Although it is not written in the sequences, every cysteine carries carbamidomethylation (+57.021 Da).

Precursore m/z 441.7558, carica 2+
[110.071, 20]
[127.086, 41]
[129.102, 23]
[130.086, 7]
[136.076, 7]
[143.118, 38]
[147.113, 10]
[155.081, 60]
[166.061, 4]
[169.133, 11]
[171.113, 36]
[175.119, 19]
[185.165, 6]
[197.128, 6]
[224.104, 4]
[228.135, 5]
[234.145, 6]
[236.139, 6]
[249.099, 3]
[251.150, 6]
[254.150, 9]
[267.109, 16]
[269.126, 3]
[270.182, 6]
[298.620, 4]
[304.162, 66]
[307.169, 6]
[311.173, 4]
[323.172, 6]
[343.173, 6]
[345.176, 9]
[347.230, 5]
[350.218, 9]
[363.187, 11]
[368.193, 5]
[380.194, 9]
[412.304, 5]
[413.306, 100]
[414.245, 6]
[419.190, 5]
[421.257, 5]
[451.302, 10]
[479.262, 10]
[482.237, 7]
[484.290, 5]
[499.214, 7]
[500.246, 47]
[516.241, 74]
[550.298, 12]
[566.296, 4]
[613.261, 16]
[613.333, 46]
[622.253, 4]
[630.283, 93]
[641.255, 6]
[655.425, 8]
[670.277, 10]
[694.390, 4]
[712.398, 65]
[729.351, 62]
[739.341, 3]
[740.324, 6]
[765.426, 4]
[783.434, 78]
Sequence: VAVIHESK
Confidence in the match: firm
Formula: C39H67N11O12; Calculated mass: 881.4971 Da; Error: -0.0 ppm; Bond coverage: 7 of 7; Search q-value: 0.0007
Assignments: 110.071 is imm(H), 129.102 is y1-H2O+, 130.086 is y1-NH3+, 143.118 is a2+, 147.113 is y1+, 171.113 is b2+, 234.145 is y2+, 270.182 is b3+, 307.169 is y5++, 345.176 is y3-H2O+, 350.218 is internal VIH, 363.187 is y3+, 380.194 is internal IHE, 421.257 is internal AVIH, 479.262 is internal VIHE, 482.237 is y4-H2O+, 500.246 is y4+, 613.333 is y5+, 694.390 is y6-H2O+, 712.398 is y6+, 765.426 is y7-H2O+, 783.434 is y7+

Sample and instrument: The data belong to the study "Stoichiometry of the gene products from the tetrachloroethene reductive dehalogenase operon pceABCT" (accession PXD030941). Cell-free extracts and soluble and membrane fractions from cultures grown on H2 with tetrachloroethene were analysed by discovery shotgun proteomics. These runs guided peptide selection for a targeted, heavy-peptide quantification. The peptides result from digestion with trypsin. MS/MS acquired on Orbitrap Exploris 480.